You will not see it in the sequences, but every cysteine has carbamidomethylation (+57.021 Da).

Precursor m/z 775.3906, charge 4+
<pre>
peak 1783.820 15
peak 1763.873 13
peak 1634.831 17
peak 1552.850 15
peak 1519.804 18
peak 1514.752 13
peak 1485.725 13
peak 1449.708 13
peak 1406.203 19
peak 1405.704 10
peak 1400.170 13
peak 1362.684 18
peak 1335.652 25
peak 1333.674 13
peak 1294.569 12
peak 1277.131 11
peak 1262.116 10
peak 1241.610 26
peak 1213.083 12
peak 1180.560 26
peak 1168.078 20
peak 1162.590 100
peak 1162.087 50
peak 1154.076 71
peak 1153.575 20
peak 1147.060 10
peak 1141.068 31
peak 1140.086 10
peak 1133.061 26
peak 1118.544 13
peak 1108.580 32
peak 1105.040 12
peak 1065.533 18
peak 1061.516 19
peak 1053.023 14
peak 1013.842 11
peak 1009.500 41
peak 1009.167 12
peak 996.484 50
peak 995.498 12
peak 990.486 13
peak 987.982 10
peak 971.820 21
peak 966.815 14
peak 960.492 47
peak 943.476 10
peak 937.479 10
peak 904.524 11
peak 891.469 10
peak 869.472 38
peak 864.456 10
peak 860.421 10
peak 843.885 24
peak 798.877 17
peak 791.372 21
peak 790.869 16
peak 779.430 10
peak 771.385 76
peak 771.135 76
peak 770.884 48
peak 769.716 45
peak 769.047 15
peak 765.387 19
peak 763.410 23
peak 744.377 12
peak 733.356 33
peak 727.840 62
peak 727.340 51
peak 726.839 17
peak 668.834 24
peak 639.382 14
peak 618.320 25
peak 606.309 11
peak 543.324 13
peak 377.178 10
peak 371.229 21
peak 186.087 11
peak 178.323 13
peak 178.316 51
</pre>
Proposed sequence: GQSSGLAFVMLKPWDERDSSQSVFEVAK
P(correct): 0.99
Mods: none
Chemical formula: C137H212N36O44S
Monoisotopic mass: 3097.5179 Da
Precursor error: +5.0 ppm
Matched intensity: 52%
Bonds covered: 24 of 27
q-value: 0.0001
Order taken from the database: K12-W14, S22-V23
What each peak is: 186.09 = b2; 377.18 = c4; 618.32 = c7; 668.83 = z12++; 733.36 = z13++; 763.41 = z7; 765.39 = c8; 770.88 = precursor-H2O++++; 771.14 = precursor-NH3++++; 771.39 = precursor-NH3++++ isotope; 779.43 = y7; 790.87 = z14++; 791.37 = z14++ isotope; 798.88 = y14++; 864.46 = c9; 891.47 = z8; 960.49 = c17++; 966.82 = c26+++; 971.82 = y26+++; 990.49 = c27+++; 995.50 = c10; 996.48 = z17++; 1009.17 = z27+++; 1009.50 = b18++; 1061.52 = c19++; 1065.53 = z10; 1105.04 = c20++; 1108.58 = c11; 1118.54 = z19++; 1168.08 = z20++; 1180.56 = z11; 1241.61 = z21++; 1262.12 = c23++; 1277.13 = z22++; 1333.67 = z23++; 1335.65 = c24++; 1400.17 = c25++; 1405.70 = z25++; 1406.20 = z25++ isotope; 1449.71 = c26++; 1519.80 = c14; 1634.83 = c15; 1763.87 = c16

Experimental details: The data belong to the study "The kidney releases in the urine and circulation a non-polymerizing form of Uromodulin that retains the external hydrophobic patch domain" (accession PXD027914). Experimental condition: organism: Homo sapiens; method: Orbitrap Fusion Lumos, trypsin digest, EThcD. Protein digestion was performed with trypsin. The method of fragmentation was EThcD.